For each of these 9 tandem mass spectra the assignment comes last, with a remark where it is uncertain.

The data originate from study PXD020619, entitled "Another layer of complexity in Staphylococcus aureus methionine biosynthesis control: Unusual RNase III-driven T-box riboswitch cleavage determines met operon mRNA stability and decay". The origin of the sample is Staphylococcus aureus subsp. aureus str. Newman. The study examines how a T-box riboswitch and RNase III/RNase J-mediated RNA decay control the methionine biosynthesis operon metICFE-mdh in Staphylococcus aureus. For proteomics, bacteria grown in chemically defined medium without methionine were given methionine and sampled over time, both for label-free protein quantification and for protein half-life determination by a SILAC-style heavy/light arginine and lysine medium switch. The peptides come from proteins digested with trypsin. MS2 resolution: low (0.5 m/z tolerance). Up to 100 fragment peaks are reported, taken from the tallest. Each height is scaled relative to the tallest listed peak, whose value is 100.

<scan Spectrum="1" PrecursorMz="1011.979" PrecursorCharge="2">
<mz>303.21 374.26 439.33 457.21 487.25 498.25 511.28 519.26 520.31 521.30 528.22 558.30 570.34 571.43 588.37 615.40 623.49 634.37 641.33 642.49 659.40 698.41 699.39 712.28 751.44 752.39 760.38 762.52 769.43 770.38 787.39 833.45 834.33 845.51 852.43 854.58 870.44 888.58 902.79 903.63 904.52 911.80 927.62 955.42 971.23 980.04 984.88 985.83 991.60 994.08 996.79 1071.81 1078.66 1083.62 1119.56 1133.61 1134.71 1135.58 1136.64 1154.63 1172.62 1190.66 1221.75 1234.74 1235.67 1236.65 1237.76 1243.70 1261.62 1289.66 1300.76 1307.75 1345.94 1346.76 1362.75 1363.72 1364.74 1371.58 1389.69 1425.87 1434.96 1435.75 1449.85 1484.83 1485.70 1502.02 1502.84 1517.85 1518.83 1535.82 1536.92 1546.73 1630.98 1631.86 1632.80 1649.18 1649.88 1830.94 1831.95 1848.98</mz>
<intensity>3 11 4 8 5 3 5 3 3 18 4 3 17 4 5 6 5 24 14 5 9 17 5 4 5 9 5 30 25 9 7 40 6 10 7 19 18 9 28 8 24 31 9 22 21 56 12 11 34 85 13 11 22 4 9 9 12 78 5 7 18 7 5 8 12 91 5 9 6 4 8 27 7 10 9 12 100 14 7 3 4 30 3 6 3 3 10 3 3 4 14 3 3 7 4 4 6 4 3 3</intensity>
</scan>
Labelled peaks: 303.21 [y2 +QR], 374.26 [y3 +A], 521.30 [y4 +M[+15.9949]], 634.37 [y5 +I], 762.52 [y6 +Q], 833.45 [y7 +A], 904.52 [y8 +A], 991.60 [y9 +S], 1078.66 [y10 +S], 1135.58 [y11 +G], 1236.65 [y12 +T], 1307.75 [y13 +A], 1364.74 [y14 +G], 1435.75 [y15 +A], 1536.92 [y16 +T], 854.58 [y18(2+) +GN], 911.80 [y19(2+) +N[+0.9840]], 955.42 [y20(2+) +S], 487.25 [b5], 588.37 [b6 +T], 659.40 [b7 +A], 787.39 [b9 +GA], 888.58 [b10 +T], 1119.56 [b13 +GSS], 1190.66 [b14 +A], 1261.62 [b15 +A], 1389.69 [b16 +Q], 1502.84 [b17 +I], 1649.88 [b18 +M[+15.9949]], 1848.98 [b20 +AQ], 1289.66 [y13-H2O], 1346.76 [y14-H2O], 1518.83 [y16-H2O], 845.51 [y18-H2O(2+)], 570.34 [b6-H2O], 641.33 [b7-H2O], 698.41 [b8-H2O], 769.43 [b9-H2O], 870.44 [b10-H2O], 1172.62 [b14-H2O], 1243.70 [b15-H2O], 1371.58 [b16-H2O], 1484.83 [b17-H2O], 1631.86 [b18-H2O], 1830.94 [b20-H2O], 642.49 [b7-H2O+i], 834.33 [y7+i], 1136.64 [y11+i], 1237.76 [y12+i]
Peptide: LSN[+0.9840]GNTAGATGSSAAQIM[+15.9949]AQR
Reliability: 85%
Could also be: LSNGN[+0.9840]TAGATGSSAAQIM[+15.9949]AQR [10%]
Same sequence; the site is what is uncertain.
Modified residues: deamidation on N3 and oxidation on M18
Calculated mass: 2021.9436 Da
Observed mass: 2021.943 Da

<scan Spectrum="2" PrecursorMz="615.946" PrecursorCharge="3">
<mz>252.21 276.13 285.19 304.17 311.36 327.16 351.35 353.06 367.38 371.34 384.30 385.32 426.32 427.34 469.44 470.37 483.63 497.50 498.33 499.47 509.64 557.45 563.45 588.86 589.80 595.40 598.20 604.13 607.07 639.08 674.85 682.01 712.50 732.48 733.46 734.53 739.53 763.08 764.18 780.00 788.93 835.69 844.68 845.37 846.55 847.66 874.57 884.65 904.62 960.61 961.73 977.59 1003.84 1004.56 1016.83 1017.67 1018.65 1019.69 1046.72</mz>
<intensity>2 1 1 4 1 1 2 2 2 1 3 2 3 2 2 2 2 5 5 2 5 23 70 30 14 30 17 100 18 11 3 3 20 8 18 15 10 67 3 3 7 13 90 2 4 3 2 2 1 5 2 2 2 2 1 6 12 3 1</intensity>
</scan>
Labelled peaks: 252.21 [y2 +PK[+8.0142]], 351.35 [y3 +V], 557.45 [y9(2+)], 639.08 [y10(2+) +Y], 712.50 [y11(2+) +M[+15.9949]], 763.08 [y12(2+) +T], 844.68 [y13(2+) +Y], 563.45 [y13(3+)], 733.46 [b6], 846.55 [b14(2+)], 304.17 [b3-H2O], 674.85 [b11-H2O(2+)], 739.53 [b12-H2O(2+)], 788.93 [b13-H2O(2+)], 835.69 [y13-H2O(2+) or y13-NH3(2+)]
Peptide: GTYTM[+15.9949]YFDHYAEVPK[+8.0142]
Reliability: 99%
Modified residues: oxidation on M5 and a heavy SILAC label on K15
Calculated mass: 1844.8171 Da
Observed mass: 1844.816 Da

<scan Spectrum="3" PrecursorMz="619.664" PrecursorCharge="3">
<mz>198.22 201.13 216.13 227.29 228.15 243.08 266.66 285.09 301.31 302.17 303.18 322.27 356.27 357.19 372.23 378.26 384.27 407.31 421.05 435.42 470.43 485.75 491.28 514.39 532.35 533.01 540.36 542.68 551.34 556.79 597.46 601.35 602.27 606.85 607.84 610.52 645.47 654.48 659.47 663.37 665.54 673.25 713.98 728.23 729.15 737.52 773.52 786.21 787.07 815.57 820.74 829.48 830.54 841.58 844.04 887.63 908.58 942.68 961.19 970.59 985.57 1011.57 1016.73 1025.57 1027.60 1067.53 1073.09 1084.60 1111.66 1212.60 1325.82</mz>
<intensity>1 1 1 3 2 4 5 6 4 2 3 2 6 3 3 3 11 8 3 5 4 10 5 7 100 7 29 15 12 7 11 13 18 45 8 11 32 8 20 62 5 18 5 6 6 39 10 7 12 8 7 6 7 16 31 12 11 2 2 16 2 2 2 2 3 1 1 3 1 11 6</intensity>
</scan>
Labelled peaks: 322.27 [y2 +FR], 435.42 [y3 +L], 532.35 [y4 +P], 645.47 [y5 +L], 773.52 [y6 +Q], 830.54 [y7 +G], 887.63 [y8 +G], 1016.73 [y9 +E], 659.47 [y12(2+) +PGF], 737.52 [y13(2+) +R], 787.07 [y14(2+) +V], 815.57 [y15(2+) +G], 844.04 [y16(2+) +G], 285.09 [b4], 384.27 [b5 +V], 540.36 [b6 +R], 841.58 [b9 +PGF], 970.59 [b10 +E], 485.75 [b10(2+)], 1027.60 [b11 +G], 1084.60 [b12 +G], 542.68 [b12(2+)], 1212.60 [b13 +Q], 606.85 [b13(2+)], 1325.82 [b14 +L], 663.37 [b14(2+)], 654.48 [b14-H2O(2+)], 356.27 [a5]
Peptide: [+26.0157]-SGGGVRPGFEGGQLPLFR
Reliability: 90%
Modified residues: an acetaldehyde adduct on the N-terminus
Calculated mass: 1855.9693 Da
Observed mass: 1855.970 Da

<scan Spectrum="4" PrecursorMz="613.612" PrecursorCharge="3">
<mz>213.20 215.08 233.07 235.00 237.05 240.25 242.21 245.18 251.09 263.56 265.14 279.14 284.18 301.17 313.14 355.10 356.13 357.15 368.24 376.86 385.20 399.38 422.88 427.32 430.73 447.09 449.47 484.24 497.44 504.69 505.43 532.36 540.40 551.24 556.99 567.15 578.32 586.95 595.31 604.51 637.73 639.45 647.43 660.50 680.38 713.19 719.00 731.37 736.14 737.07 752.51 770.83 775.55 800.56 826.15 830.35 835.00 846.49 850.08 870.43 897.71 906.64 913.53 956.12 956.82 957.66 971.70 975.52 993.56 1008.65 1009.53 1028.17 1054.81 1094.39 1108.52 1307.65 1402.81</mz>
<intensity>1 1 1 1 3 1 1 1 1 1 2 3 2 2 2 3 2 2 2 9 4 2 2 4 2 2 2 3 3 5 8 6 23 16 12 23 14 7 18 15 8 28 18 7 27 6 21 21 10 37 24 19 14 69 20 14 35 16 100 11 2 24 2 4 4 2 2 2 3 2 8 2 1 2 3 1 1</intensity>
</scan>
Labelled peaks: 284.18 [y2 +EK[+8.0142]], 385.20 [y3 +T], 532.36 [y4 +F], 660.50 [y5 +Q], 846.49 [y7 +DA], 1009.53 [y8 +Y], 505.43 [y8(2+)], 265.14 [b2 +TY], 830.35 [b7], 993.56 [b8 +Y], 497.44 [b8(2+)], 1307.65 [b11 +DAQ], 368.24 [y3-NH3], 975.52 [b8-H2O], 719.00 [b12-H2O(2+)], 237.05 [a2], 731.37 [y6 or b6]
Peptide: TYSSYEVYDAQFTEK[+8.0142]
Reliability: 90%
Modified residues: a heavy SILAC label on K15
Calculated mass: 1837.8138 Da
Observed mass: 1837.814 Da

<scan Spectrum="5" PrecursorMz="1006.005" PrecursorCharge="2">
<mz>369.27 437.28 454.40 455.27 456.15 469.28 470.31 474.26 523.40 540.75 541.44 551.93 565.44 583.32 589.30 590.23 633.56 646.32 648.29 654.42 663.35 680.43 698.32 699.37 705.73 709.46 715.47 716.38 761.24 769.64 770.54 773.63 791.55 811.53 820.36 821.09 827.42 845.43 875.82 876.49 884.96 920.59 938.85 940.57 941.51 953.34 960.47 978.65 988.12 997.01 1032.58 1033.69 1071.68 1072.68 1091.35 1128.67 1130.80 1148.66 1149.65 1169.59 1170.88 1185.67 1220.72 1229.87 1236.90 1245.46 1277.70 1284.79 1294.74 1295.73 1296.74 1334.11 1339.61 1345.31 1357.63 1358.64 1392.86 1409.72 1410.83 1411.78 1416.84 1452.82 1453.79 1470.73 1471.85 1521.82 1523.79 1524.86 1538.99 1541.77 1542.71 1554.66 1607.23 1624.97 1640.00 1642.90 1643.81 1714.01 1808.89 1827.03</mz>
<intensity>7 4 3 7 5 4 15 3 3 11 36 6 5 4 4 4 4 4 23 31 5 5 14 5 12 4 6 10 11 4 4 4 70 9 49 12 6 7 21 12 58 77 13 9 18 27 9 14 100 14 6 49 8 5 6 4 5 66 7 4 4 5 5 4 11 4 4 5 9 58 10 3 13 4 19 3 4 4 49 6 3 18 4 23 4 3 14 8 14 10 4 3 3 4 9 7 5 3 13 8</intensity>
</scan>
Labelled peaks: 369.27 [y3 +AIR[+10.0083]], 470.31 [y4 +T], 541.44 [y5 +A], 654.42 [y6 +L], 791.55 [y7 +H], 920.59 [y8 +E], 1033.69 [y9 +I], 1148.66 [y10 +D], 1295.73 [y11 +F], 648.29 [y11(2+)], 1410.83 [y12 +D], 1538.99 [y13 +Q], 1640.00 [y14 +T], 820.36 [y14(2+)], 884.96 [y15(2+) +E], 941.51 [y16(2+) +I], 716.38 [b6], 1220.72 [b10], 1357.63 [b11 +H], 1470.73 [b12 +L], 1541.77 [b13 +A], 1642.90 [b14 +T], 1714.01 [b15 +A], 1827.03 [b16 +I], 523.40 [y5-H2O], 773.63 [y7-H2O], 1277.70 [y11-H2O], 1392.86 [y12-H2O], 1521.82 [y13-NH3], 811.53 [y14-H2O(2+)], 455.27 [b4-H2O], 583.32 [b5-H2O], 698.32 [b6-H2O], 845.43 [b7-H2O], 960.47 [b8-H2O], 1339.61 [b11-H2O], 1452.82 [b12-H2O], 1523.79 [b13-H2O], 1808.89 [b16-H2O], 997.01 [p-H2O(2+)], 1149.65 [y10+i], 1296.74 [y11+i], 1358.64 [b11+i], 1411.78 [y12+i], 1471.85 [b12+i], 1524.86 [b13-H2O+i], 1542.71 [b13+i], 1643.81 [b14+i]
Peptide: EIETQDFDIEHLATAIR[+10.0083]
Reliability: 99%
Modified residues: a heavy SILAC label on R17
Calculated mass: 2009.9934 Da
Observed mass: 2009.995 Da

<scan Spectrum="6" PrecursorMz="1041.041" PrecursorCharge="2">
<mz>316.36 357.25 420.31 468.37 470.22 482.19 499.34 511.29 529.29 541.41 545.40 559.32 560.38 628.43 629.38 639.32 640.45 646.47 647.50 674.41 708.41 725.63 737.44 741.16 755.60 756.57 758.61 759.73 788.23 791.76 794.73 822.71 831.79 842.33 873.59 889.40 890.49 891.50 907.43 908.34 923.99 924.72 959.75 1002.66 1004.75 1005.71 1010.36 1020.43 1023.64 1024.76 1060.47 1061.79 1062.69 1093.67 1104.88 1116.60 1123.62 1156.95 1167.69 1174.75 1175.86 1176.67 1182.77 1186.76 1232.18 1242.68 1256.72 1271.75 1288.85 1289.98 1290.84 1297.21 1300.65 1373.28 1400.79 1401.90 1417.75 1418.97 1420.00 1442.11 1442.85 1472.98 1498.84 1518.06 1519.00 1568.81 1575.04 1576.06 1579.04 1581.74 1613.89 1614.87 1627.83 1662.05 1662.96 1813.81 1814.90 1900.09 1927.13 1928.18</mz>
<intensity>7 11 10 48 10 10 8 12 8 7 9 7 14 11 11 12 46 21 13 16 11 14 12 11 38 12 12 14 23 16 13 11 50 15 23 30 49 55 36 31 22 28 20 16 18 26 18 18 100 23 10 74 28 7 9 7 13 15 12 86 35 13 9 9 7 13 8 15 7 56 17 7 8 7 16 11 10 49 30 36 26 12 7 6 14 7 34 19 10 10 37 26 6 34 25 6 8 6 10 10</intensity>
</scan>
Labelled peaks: 468.37 [y4], 640.45 [y6 +GD], 755.60 [y7 +D], 891.50 [y8 +K[+8.0142]], 1004.75 [y9 +L], 1061.79 [y10 +G], 1174.75 [y11 +I], 1289.98 [y12 +D], 1418.97 [y13 +E], 1518.06 [y14 +V], 759.73 [y14(2+)], 1575.04 [y15 +G], 788.23 [y15(2+)], 1662.05 [y16 +S], 831.79 [y16(2+)], 420.31 [b4], 907.43 [b9], 1020.43 [b10 +I], 1498.84 [b15], 1613.89 [b16 +D], 1813.81 [b18 +SL], 1927.13 [b19 +L], 737.44 [y7-H2O], 873.59 [y8-H2O], 646.47 [b7-NH3], 889.40 [b9-H2O], 890.49 [b9-NH3], 1002.66 [b10-H2O], 1060.47 [b11-NH3], 756.57 [y7+i], 1062.69 [y10+i], 1175.86 [y11+i], 1290.84 [y12+i], 1420.00 [y13+i], 1576.06 [y15+i], 1614.87 [b16+i], 1662.96 [y16+i], 1814.90 [b18+i], 1928.18 [b19+i]
Peptide: SFNASGVEDIGLK[+8.0142]DGDSLLK[+8.0142]
Reliability: 99%
Modified residues: a heavy SILAC label on K13 and a heavy SILAC label on K20
Calculated mass: 2080.0659 Da
Observed mass: 2080.067 Da

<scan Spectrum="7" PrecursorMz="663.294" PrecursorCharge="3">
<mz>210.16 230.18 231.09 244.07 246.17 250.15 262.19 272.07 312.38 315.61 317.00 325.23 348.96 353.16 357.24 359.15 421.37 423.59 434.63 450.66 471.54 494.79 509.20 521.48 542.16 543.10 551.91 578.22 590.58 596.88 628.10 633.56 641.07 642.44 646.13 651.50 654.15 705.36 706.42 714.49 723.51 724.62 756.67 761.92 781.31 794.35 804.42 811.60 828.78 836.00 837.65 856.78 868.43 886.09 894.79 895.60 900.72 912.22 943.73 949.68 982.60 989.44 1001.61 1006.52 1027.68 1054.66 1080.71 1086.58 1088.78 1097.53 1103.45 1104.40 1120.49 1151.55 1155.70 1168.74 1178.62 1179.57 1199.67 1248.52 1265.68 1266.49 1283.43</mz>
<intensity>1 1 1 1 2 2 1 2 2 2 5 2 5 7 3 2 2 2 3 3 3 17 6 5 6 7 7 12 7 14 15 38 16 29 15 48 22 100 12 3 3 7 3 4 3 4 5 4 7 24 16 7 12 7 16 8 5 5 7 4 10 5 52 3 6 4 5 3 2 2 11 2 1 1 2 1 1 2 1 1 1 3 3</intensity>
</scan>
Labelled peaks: 509.20 [y4], 868.43 [y7 +YPV], 982.60 [y8 +N], 1097.53 [y9 +D], 1006.52 [b8], 1120.49 [b9 +N], 886.09 [b14(2+)], 494.79 [b8-H2O(2+)], 1103.45 [b9-NH3], 633.56 [b10-H2O(2+) or y10-H2O(2+)], 642.44 [y10(2+) or b10(2+)], 705.36 [y6 or b6], 1104.40 [b9-NH3+i]
Peptide: QFKEN[+0.9840]GWDNYPVC[+57.0215]MAK
Reliability: 98%
Modified residues: deamidation on N5 and carbamidomethylation on C13
Calculated mass: 1986.8604 Da
Observed mass: 1986.860 Da

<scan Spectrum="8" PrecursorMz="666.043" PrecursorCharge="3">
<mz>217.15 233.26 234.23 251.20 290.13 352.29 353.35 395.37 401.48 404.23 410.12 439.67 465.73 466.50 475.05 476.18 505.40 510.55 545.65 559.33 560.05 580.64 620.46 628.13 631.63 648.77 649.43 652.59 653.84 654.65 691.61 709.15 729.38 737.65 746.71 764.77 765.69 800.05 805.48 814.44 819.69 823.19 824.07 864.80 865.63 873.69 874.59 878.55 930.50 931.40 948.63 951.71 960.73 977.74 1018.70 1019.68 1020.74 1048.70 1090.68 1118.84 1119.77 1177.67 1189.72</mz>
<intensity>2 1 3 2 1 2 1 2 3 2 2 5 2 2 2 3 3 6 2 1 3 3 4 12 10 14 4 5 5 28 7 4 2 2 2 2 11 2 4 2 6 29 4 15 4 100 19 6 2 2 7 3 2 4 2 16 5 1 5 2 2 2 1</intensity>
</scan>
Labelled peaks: 505.40 [y4], 620.46 [y5 +D], 691.61 [y6 +A], 819.69 [y7 +Q], 948.63 [y8 +E], 1019.68 [y9 +A], 510.55 [y9(2+)], 1118.84 [y10 +V], 560.05 [y10(2+)], 1189.72 [y11 +A], 652.59 [y12(2+) +N], 709.15 [y13(2+) +I], 765.69 [y14(2+) +L], 823.19 [y15(2+) +D], 873.69 [y16(2+) +T], 628.13 [y17(3+) +K[+8.0142]], 251.20 [b2 +NK[+8.0142]], 352.29 [b3 +T], 878.55 [b8], 977.74 [b9 +V], 1048.70 [b10 +A], 746.71 [b14(2+)], 864.80 [y16-H2O(2+)], 1020.74 [y9+i], 1119.77 [y10+i]
Peptide: NK[+8.0142]TDLINAVAEQADLTK[+8.0142]K[+8.0142]
Reliability: 99%
Modified residues: a heavy SILAC label on K2, a heavy SILAC label on K17 and a heavy SILAC label on K18
Calculated mass: 1995.1063 Da
Observed mass: 1995.107 Da

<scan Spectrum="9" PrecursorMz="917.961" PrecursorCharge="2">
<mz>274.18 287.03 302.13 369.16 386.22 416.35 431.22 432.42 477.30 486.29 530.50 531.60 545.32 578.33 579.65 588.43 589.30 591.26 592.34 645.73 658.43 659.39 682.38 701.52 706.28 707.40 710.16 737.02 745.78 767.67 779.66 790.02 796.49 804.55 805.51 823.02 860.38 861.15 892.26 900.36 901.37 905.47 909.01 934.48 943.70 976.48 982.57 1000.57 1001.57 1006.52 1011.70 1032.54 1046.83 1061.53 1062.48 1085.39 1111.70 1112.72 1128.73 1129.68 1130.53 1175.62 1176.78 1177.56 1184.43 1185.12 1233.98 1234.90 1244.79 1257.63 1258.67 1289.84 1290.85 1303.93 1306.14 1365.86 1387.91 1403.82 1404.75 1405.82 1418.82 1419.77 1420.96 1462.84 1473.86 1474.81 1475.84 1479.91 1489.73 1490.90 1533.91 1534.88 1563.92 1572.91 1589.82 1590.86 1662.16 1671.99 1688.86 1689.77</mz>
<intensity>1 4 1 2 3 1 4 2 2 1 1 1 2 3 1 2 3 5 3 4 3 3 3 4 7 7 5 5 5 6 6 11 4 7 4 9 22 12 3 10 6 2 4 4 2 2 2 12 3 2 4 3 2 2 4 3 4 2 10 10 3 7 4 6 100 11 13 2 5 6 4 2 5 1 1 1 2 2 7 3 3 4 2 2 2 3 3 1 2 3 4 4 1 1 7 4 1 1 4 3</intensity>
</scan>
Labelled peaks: 545.32 [y5], 682.38 [y6 +H], 796.49 [y7 +N], 1000.57 [y9 +GF], 1128.73 [y10 +Q], 1257.63 [y11 +E], 1404.75 [y12 +F], 1533.91 [y13 +E], 302.13 [b2 +[+57.0215]-ML], 431.22 [b3 +E], 578.33 [b4 +F], 892.26 [b7 +EQG], 1474.81 [b12], 1688.86 [b14 +TL], 982.57 [y9-H2O], 1111.70 [y10-NH3], 274.18 [a2], 909.01 [p-H2O(2+)], 1001.57 [y9+i], 1112.72 [y10-NH3+i], 1258.67 [y11+i], 1405.82 [y12+i], 1475.84 [b12+i], 1534.88 [y13+i], 1689.77 [b14+i]
Peptide: [+57.0215]-MLEFEQGFNHLATLK
Reliability: 70%
Observed mass: 1833.907 Da